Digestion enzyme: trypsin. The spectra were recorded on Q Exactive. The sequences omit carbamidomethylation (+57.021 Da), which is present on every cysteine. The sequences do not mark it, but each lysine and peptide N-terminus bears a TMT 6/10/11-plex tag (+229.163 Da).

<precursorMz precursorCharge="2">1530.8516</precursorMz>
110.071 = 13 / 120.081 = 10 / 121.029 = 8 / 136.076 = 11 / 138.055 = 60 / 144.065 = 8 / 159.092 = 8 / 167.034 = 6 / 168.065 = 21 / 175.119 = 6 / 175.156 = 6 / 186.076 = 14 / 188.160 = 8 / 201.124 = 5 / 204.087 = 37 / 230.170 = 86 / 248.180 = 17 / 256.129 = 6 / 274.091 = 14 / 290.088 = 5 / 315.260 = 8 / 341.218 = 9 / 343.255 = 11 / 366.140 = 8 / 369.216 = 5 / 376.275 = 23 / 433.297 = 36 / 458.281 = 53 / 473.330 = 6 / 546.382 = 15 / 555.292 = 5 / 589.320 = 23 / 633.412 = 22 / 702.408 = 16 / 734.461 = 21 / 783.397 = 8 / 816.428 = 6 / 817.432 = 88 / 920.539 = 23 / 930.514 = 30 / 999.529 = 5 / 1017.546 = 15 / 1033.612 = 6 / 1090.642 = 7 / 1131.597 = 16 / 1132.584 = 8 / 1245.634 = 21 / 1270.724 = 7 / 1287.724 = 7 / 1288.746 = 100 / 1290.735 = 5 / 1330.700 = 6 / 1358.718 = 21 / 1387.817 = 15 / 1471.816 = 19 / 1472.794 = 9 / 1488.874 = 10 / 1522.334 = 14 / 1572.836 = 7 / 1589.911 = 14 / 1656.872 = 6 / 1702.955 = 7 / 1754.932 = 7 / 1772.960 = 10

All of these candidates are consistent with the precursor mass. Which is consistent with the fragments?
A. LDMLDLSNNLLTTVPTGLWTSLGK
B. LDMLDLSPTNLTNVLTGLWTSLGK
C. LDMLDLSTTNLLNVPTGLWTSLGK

A, which is LDMLDLSNNLLTTVPTGLWTSLGK. How many b and y ions does each candidate match? 24 for A, 15 for B and 18 for C.

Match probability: 99%
Fragment matches: 159.092 [immonium W], 201.124 [int LS], 230.170 [whole tag], 256.129 [int PTG], 315.260 [a1], 341.218 [int NLL], 343.255 [b1], 369.216 [int PTGL], 376.275 [y1], 433.297 [y2], 458.281 [b2], 546.382 [y3], 555.292 [int PTGLW], 589.320 [b3], 633.412 [y4], 702.408 [b4], 734.461 [y5], 817.432 [b5], 920.539 [y6], 930.514 [b6], 999.529 [b7-H2O], 1017.546 [b7], 1090.642 [y8], 1131.597 [b8], 1245.634 [b9], 1270.724 [y10-H2O], 1288.746 [y10], 1358.718 [b10], 1387.817 [y11], 1471.816 [b11], 1488.874 [y12], 1522.334 [parent-NH3^2], 1572.836 [b12], 1589.911 [y13], 1656.872 [b13-NH3], 1772.960 [b14]